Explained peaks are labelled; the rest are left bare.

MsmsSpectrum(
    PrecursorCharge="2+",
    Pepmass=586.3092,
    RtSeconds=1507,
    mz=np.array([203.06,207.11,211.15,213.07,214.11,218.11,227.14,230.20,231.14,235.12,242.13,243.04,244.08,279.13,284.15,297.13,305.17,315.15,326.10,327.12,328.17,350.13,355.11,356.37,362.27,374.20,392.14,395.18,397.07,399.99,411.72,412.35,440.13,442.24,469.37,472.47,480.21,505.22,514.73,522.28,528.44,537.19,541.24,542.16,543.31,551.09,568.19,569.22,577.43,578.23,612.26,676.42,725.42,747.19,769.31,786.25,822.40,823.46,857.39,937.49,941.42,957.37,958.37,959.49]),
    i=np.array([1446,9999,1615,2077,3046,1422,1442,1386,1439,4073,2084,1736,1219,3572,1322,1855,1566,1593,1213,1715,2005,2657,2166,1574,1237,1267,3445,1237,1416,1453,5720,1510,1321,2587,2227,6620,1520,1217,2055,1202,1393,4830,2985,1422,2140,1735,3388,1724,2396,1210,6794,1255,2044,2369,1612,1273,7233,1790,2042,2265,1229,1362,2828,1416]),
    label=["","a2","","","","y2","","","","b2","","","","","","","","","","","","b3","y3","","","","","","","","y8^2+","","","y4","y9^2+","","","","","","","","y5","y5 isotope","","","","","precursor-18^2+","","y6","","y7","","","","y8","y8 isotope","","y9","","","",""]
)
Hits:
  AYDPIAVSHAK (near certain)
PTMs: none; Calculated mass: 1170.6033 Da; Mass error: +0.4 ppm; Protein match: UDP-glucose 6-dehydrogenase YwqF (ywqF, P96718); Protein positions: 347-357; Precursor neutral mass: 1170.604 Da

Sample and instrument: This sample is of Bacillus subtilis subsp. subtilis NCIB 3610 = ATCC 6051 = DSM 10 origin. Sample details: strain: NCIB 3610; material: pellicle biofilm cells; time: 32 h. The proteins were cleaved with trypsin. Fragmentation was carried out by HCD. Fragment tolerance: 0.5 m/z.